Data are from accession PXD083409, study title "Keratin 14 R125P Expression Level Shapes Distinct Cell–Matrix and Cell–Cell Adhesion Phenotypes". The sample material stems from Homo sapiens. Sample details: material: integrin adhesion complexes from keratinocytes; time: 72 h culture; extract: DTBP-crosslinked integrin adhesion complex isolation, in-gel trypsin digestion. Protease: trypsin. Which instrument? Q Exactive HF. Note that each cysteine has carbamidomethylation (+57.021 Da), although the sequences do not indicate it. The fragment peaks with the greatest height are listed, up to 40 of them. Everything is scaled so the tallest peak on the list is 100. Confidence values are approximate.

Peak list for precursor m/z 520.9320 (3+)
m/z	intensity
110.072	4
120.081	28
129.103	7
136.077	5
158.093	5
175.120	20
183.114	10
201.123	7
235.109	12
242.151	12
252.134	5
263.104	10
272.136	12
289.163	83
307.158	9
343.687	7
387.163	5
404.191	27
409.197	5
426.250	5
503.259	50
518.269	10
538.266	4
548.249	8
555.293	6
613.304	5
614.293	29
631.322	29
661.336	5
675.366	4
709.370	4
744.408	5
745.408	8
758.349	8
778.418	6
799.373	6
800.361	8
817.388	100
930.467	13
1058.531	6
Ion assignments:
120.081	F immonium
158.093	y1-NH3
175.120	y1
235.109	FD-CO internal
242.151	a2
252.134	y4^2
263.104	FD internal
272.136	y2-NH3
289.163	y2
307.158	y5-H2O^2
387.163	y3-NH3
404.191	y3
409.197	b6^2
426.250	b3
503.259	y4
538.266	b4-NH3
548.249	REFD internal
555.293	b4
613.304	y5-H2O
614.293	y5-NH3
631.322	y5
744.408	y6
799.373	b6-H2O
800.361	b6-NH3
817.388	b6
930.467	b7
1058.531	b8
Assignment: (+42.01)-NLREFDLQVDNR
Chance of being right: 0.85
Mods: acetylation on the N-terminus; Chemical formula: C66H105N21O23; Calculated mass: 1559.7692 Da; Error: +3.2 ppm; Explained intensity: 86%; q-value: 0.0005; Taxon: Homo sapiens; Neutral mass: 1559.774 Da